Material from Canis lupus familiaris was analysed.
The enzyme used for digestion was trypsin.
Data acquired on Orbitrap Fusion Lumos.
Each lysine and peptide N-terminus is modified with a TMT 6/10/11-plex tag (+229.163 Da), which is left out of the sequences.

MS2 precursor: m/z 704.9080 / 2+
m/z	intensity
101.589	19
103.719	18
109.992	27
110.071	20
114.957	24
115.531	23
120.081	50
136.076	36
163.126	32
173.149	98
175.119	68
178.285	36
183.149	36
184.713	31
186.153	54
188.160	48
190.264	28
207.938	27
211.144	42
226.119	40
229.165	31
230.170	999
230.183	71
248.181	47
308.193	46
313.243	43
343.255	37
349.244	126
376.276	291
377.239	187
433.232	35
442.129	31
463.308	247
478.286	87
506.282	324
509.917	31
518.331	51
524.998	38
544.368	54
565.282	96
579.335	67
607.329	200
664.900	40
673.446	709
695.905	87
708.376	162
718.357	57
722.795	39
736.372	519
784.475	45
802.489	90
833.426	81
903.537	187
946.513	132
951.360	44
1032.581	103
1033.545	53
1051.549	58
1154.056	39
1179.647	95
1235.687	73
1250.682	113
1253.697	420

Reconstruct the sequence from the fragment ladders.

A neutral mass of 1407.801 Da follows from the precursor at m/z 704.9080 with charge 2+.

Start at 19.018 (water plus a proton) and follow the y series from the C-terminus:
y1 376.276: +357.258 = K(+229.16)
y2 463.308: +87.032 = S
y4 673.446: +210.138 = a gap (could be L/I + P, in either order)
y5 802.489: +129.043 = E
y6 903.537: +101.048 = T
y7 1032.581: +129.044 = E
Step from the final y ion to the whole peptide (MH+): 376.23 = F with the terminal +229.16

b-ion ladder, read starting at the N-terminus, from a single proton (1.007):
b1 377.239: +376.232 = F with the terminal +229.16
b2 506.282: +129.043 = E
b3 607.329: +101.047 = T
b4 736.372: +129.043 = E
b5 833.426: +97.054 = P
b6 946.513: +113.087 = L/I
b7 1033.545: +87.032 = S
What is left from the last b ion to MH+ less water: 357.25 = K(+229.16)

Match = FETEPLSK, mass (calc.) = 1407.802 Da. The ladders do not distinguish L from I.

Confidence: 0.99
Peak identities: 230.170 cleaved tag, 673.446 y_4, 736.372 b_4, 506.282 b_2, 376.276 y_1, 463.308 y_2, 607.329 b_3, 903.537 y_6, 377.239 b_1, 708.376 a_4, 946.513 b_6, 349.244 a_1, 1032.581 y_7, 802.489 y_5, 478.286 a_2, 695.905 parent-H2O(2+), 833.426 b_5, 579.335 a_3, 718.357 b_4-H2O, 1033.545 b_7, 120.081 imm. F, 784.475 y_5-H2O, 211.144 internal PL, 183.149 internal PL-CO